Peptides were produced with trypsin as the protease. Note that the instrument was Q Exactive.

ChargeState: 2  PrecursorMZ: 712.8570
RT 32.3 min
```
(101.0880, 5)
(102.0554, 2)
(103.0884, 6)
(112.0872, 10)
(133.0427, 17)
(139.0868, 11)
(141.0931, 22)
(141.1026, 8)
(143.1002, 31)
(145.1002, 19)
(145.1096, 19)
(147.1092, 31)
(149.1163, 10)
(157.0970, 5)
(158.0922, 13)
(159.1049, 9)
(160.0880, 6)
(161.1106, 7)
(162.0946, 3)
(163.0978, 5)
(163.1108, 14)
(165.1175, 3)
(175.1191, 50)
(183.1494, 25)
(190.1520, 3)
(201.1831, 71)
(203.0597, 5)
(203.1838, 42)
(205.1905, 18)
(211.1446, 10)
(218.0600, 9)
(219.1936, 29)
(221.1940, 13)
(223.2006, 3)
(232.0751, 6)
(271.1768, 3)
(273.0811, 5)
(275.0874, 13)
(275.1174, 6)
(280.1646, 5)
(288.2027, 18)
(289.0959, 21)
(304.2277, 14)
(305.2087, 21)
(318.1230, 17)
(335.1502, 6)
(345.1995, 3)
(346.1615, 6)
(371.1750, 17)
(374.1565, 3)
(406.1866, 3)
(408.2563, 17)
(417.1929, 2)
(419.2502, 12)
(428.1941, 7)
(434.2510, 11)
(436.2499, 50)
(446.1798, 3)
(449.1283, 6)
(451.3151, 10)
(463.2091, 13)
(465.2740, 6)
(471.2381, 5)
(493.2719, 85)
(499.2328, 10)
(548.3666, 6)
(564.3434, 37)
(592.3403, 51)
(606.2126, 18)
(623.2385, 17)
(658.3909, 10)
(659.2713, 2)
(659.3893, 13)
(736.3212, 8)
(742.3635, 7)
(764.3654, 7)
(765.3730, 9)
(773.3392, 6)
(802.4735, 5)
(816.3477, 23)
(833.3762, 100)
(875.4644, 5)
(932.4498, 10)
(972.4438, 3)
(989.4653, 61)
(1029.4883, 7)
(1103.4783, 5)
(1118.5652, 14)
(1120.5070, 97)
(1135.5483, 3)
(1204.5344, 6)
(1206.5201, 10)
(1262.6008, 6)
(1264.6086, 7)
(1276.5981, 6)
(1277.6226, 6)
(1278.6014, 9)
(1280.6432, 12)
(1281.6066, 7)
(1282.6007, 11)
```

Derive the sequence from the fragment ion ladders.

The neutral mass of the precursor (m/z 712.8570, 2+) is 1423.699 Da.

y-ion ladder, read starting at the C-terminus, from H2O plus a proton (19.018):
y1 175.1191: +156.1013 = R
y2 335.1502: +160.0311 = C(+57.02)
y3 406.1866: +71.0364 = A
y4 463.2091: +57.0225 = G
y5 623.2385: +160.0294 = C(+57.02)
y6 736.3212: +113.0827 = L/I
y7 833.3762: +97.0550 = P
y8 932.4498: +99.0736 = V
y9 989.4653: +57.0155 = G
MH+ - last y ion: 435.24 = M with the terminal +304.21

b ions, from the N-terminus, starting at a proton (1.007):
b1 436.2499: +435.2426 = M with the terminal +304.21
b2 493.2719: +57.0220 = G
b3 592.3403: +99.0684 = V
b5 802.4735: +210.1332 = a gap consistent with L/I + P

The peptide [iTRAQ8plex]-MGVPIC[Carbamidomethyl]GAC[Carbamidomethyl]R is the match, with a theoretical mass of 1423.704 Da. The masses do not tell L from I, so that choice is not read from the ladders.

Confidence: confident, 99%
Fragment assignments: 112.0872 -> R-NH3 immonium, 133.0427 -> C(cam) immonium, 158.0922 -> y1-NH3, 175.1191 -> y1, 289.0959 -> int(C[Carbamidomethyl]GA), 318.1230 -> y2-NH3, 335.1502 -> y2, 371.1750 -> int(PIC[Carbamidomethyl]), 406.1866 -> y3, 408.2563 -> a1, 417.1929 -> y7++, 428.1941 -> int(PIC[Carbamidomethyl]G), 436.2499 -> b1, 446.1798 -> y4-NH3, 449.1283 -> int(C[Carbamidomethyl]GAC[Carbamidomethyl]), 463.2091 -> y4, 465.2740 -> a2, 493.2719 -> b2, 499.2328 -> int(PIC[Carbamidomethyl]GA), 564.3434 -> a3, 592.3403 -> b3, 606.2126 -> y5-NH3, 623.2385 -> y5, 736.3212 -> y6, 802.4735 -> b5, 816.3477 -> y7-NH3, 833.3762 -> y7, 932.4498 -> y8, 972.4438 -> y9-NH3, 989.4653 -> y9